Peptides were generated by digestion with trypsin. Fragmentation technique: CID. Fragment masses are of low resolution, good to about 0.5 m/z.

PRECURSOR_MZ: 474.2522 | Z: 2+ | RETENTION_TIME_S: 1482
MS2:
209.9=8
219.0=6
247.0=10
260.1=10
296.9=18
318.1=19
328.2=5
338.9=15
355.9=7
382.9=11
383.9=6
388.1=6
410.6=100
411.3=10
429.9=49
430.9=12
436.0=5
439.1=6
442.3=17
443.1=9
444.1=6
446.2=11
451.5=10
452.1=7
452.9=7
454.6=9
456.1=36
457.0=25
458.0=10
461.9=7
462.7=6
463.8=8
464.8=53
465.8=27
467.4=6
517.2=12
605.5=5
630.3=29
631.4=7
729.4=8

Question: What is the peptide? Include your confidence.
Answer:
1. M[+15.9949]AVLAEAAR, 0.99

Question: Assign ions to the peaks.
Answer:
446.2: y4
517.2: y5
630.3: y6
729.4: y7
219.0: b2
318.1: b3
464.8: parent-H2O^2

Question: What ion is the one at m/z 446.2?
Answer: The m/z 446.2 peak is y4, meaning the last 4 residues (EAAR), charge 1+.

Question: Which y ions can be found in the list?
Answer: y4, y5, y6 and y7.